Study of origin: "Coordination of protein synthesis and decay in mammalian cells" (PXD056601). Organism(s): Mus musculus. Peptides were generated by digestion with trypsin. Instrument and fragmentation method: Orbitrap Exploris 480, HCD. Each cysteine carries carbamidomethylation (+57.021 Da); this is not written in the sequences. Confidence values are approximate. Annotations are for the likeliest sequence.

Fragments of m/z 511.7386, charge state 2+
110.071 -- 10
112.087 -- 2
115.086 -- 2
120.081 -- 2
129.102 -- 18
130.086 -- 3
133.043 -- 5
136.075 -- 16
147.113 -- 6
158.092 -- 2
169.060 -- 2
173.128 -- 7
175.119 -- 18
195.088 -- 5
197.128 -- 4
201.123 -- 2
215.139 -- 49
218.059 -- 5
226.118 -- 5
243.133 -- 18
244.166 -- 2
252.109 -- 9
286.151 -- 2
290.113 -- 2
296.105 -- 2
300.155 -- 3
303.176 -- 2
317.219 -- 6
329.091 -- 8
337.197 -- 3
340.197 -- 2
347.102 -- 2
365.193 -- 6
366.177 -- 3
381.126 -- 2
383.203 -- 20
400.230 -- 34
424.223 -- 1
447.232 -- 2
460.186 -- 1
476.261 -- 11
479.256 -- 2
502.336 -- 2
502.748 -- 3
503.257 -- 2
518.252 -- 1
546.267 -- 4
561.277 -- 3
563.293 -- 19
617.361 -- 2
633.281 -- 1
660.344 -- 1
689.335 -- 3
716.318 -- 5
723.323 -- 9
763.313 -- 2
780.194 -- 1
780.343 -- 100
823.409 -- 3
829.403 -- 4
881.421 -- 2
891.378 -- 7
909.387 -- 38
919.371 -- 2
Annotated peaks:
- 175.119: y1+ +R
- 303.176: y2+ +Q
- 400.230: y3+ +P
- 563.293: y4+ +Y
- 723.323: y5+ +C
- 780.343: y6+ +G
- 909.387: y7+ +E
- 243.133: b2+ +LE
- 300.155: b3+ +G
- 460.186: b4+ +C
- 158.092: y1-NH3+
- 286.151: y2-NH3+
- 383.203: y3-NH3+
- 546.267: y4-NH3+
- 763.313: y6-NH3+
- 891.378: y7-H2O+
- 215.139: a2+
- 218.059: int GC
- 226.118: int PQ
- 329.091: int EGC-H2O
- 347.102: int EGC
- 112.087: imm. R-NH3
- 133.043: imm. C(cam)
- 136.075: imm. Y
Peptide matches:
1. LEGCYPQR (confidence 99%)
Modifications: only the fixed ones | Intensity explained: 72% | Taxon: Mus musculus | Residues the ladder does not order: none